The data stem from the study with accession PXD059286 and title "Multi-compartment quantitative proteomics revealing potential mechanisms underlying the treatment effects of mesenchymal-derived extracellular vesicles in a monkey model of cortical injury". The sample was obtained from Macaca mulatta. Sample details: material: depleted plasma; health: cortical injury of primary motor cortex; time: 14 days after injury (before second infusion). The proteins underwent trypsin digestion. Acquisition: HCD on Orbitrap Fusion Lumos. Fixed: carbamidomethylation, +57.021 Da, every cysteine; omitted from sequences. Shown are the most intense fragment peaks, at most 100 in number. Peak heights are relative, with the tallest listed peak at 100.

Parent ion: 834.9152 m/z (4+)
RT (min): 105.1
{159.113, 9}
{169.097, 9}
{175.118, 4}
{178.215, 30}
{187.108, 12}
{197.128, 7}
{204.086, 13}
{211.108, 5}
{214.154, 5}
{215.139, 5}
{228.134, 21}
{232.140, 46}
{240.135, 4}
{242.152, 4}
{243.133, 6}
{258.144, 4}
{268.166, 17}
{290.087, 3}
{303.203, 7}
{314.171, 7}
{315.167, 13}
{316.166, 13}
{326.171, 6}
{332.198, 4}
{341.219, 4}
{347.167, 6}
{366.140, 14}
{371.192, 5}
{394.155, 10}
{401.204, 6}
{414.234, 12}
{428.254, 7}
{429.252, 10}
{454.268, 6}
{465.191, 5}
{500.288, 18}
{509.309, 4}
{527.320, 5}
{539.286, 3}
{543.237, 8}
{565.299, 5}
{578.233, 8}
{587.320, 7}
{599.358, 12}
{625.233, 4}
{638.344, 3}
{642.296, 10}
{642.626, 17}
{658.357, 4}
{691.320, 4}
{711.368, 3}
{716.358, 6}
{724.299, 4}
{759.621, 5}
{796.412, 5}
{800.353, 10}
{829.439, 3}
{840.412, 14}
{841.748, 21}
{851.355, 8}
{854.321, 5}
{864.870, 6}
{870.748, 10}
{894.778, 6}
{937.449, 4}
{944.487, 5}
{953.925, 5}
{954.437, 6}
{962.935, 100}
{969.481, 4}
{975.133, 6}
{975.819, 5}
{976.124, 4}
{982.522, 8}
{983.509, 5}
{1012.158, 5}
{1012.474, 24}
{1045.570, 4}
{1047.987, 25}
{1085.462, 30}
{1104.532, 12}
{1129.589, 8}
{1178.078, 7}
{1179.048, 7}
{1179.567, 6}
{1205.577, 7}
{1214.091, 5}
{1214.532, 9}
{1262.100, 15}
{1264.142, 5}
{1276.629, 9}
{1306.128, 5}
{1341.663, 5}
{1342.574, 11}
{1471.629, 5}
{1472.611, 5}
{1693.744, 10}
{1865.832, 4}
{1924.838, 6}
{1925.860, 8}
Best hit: VSVQLEASPAFLAVPVEKEQEPHCICAN(deam)GR
Assignment confidence: confident
Other candidates: none close
Mods: deamidation on N28; Formula: C144H230N40O47S2; Calculated monoisotopic mass: 3335.6278 Da; Error: +1.2 ppm; Cleavages seen: 21 of 29; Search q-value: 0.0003; Residues the ladder does not order: V1-S2, V3-Q4, E6-A7, P9-A10, P15-V16, Q20-E21, P22-H23, C26-A27
Peak assignments: [(175.118, "y1"), (232.140, "y2"), (347.167, "y3"), (578.233, "y5"), (691.320, "y6"), (851.355, "y7"), (1085.462, "y9"), (543.237, "y9^2+"), (1342.574, "y11"), (1471.629, "y12"), (800.353, "y13^2+"), (864.870, "y14^2+"), (1924.838, "y16"), (962.935, "y16^2+"), (642.296, "y16^3+"), (1012.474, "y17^2+"), (1047.987, "y18^2+"), (1104.532, "y19^2+"), (1178.078, "y20^2+"), (1262.100, "y22^2+"), (841.748, "y22^3+"), (870.748, "y23^3+"), (937.449, "y25^3+"), (975.133, "y26^3+"), (187.108, "b2"), (414.234, "b4"), (527.320, "b5"), (982.522, "b10"), (1129.589, "b11"), (829.439, "b23^3+"), (953.925, "y16-18^2+"), (954.437, "y16-17^2+"), (169.097, "b2-18"), (268.166, "b3-18"), (509.309, "b5-18"), (638.344, "b6-18"), (796.412, "b8-18"), (159.113, "a2"), (197.128, "int. VP"), (214.154, "int. QL-28"), (215.139, "int. LE-28"), (228.134, "int. VQ"), (240.135, "int. EK-18"), (242.152, "int. QL"), (243.133, "int. LE"), (258.144, "int. EK"), (314.171, "int. LEA"), (315.167, "int. SVQ"), (316.166, "int. PAF"), (326.171, "int. PVE"), (332.198, "int. AFL"), (341.219, "int. VQL"), (371.192, "int. QLE"), (401.204, "int. LEAS"), (428.254, "int. SVQL"), (429.252, "int. PAFL"), (454.268, "int. PVEK"), (500.288, "int. PAFLA"), (599.358, "int. PAFLAV"), (711.368, "int. PVEKEQ"), (642.626, "y16^3+ isotope")]